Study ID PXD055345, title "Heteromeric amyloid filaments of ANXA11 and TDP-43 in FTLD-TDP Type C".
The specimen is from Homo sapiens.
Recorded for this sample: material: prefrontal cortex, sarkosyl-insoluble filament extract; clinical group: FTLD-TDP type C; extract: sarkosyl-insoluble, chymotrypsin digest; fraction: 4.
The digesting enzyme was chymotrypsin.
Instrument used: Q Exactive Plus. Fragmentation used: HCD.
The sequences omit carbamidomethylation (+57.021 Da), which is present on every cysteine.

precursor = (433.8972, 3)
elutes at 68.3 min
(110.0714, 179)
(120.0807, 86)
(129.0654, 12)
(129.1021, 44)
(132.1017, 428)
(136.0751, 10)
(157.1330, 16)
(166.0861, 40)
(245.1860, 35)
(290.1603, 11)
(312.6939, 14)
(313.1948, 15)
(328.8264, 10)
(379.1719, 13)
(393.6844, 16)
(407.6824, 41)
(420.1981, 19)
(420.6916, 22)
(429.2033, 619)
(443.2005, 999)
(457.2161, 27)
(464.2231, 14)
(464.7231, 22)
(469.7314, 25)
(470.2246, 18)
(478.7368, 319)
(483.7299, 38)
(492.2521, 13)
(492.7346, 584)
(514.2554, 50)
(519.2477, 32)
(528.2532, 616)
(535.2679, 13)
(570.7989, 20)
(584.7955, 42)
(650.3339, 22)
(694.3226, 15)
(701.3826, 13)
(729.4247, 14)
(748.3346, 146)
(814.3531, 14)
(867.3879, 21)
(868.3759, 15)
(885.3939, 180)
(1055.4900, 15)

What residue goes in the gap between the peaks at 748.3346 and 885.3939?
The two peaks differ by 137.0593; this matches histidine (H), residue mass 137.0589.

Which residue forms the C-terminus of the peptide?
That is leucine or isoleucine (L/I).

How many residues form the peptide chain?
The peptide has 12 residues.

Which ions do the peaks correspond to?
  443.2005 b8^2
  528.2532 b10^2
  492.7346 b9^2
  132.1017 y1
  885.3939 b8
  110.0714 immonium H
  748.3346 b7
  120.0807 immonium F
  584.7955 b11^2
  483.7299 b9-H2O^2
  245.1860 y2
  519.2477 b10-H2O^2
  867.3879 b8-H2O
  1055.4900 b10
  129.0654 b2

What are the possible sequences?
AGNRFSDHVALL
Estimated confidence: very strong, 99%
Alternative assignments: none

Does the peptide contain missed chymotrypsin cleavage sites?
2 skipped, after F5 and L11.